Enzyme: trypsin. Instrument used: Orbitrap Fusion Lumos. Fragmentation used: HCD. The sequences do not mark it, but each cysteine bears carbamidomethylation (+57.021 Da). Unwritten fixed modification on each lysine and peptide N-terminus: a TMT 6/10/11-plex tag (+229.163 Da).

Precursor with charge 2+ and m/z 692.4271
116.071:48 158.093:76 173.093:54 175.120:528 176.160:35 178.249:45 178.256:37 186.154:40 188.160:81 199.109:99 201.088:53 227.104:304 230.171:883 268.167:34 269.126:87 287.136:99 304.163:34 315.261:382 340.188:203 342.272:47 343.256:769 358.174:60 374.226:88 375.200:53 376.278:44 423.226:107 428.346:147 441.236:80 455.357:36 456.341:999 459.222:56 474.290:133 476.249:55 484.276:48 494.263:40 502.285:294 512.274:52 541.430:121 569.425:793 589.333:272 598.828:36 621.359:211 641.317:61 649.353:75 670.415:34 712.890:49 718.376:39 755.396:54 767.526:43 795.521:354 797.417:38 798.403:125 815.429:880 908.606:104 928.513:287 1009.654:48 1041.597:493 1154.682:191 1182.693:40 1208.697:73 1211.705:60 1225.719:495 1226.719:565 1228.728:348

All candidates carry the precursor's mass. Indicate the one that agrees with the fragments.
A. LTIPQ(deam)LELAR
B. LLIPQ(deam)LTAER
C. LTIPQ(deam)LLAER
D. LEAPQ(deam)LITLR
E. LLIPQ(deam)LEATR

B
Match counts for b and y ions: 3 for A, 15 for B, 6 for C, 3 for D and 12 for E.

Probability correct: 99%
Ion assignments: y1-NH3 = 158.093; internal TA = 173.093; y1 = 175.120; internal PQ(deam)-CO = 199.109; internal AE = 201.088; internal PQ(deam) = 227.104; whole tag = 230.171; y2-NH3 = 287.136; y2 = 304.163; a1 = 315.261; internal IPQ(deam) = 340.188; b1 = 343.256; y3-NH3 = 358.174; y3 = 375.200; a2 = 428.346; internal PQ(deam)LT = 441.236; b2 = 456.341; y4-NH3 = 459.222; y4 = 476.249; internal PQ(deam)LTA = 512.274; a3 = 541.430; b3 = 569.425; y5 = 589.333; internal PQ(deam)LTAE = 641.317; y6 = 718.376; a5 = 767.526; b5 = 795.521; y7-H2O = 797.417; y7-NH3 = 798.403; y7 = 815.429; b6 = 908.606; y8 = 928.513; b7 = 1009.654; y9 = 1041.597